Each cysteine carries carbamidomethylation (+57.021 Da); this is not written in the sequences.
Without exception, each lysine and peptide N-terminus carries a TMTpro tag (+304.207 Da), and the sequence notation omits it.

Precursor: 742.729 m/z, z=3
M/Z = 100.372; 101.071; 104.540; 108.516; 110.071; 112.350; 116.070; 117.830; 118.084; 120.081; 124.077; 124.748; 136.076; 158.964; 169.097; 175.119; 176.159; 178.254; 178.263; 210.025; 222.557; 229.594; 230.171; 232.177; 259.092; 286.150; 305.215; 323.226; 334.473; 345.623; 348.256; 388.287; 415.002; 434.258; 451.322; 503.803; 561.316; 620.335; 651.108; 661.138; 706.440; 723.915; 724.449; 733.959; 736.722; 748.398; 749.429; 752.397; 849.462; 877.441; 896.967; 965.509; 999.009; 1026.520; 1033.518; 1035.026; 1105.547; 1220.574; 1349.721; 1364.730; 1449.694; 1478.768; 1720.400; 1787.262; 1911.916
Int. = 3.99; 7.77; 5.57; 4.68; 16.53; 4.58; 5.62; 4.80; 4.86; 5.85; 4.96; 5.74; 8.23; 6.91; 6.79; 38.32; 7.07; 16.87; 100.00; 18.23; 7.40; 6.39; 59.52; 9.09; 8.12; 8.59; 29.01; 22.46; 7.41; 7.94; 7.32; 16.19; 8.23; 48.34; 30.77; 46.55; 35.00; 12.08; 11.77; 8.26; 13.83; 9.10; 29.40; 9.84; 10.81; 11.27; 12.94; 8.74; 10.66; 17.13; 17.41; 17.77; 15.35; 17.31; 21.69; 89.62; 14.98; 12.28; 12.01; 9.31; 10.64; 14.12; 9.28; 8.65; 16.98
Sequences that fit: {"EWQELDDAEKAQR": "99%"}
Modifications: only the fixed ones; Share of listed intensity explained: 32%; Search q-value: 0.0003; Taxon: Mus musculus; Measured neutral mass: 2225.165 Da; Order taken from the database: L5-D6, A8-Q12
Peak labels:
y1	175.119
y6++	503.803
y7++	561.316
y9	1349.721
y10	1478.768
y12++	896.967
b1	434.258
b2	620.335
b3	748.398
b4	877.441
b6	1105.547
b7	1220.574
b12++	1026.520
y2-NH3	286.150
p-H2O+++	736.722
imm Q	101.071
intact tag	305.215

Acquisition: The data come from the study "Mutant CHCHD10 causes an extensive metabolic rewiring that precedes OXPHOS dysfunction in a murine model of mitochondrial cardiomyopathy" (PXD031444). Origin (species): Mus musculus. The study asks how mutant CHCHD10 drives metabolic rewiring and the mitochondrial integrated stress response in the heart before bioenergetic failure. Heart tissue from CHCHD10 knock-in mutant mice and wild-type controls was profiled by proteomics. Proteolytic enzyme: trypsin. Mass spectrometer Orbitrap Fusion Lumos, fragmentation HCD.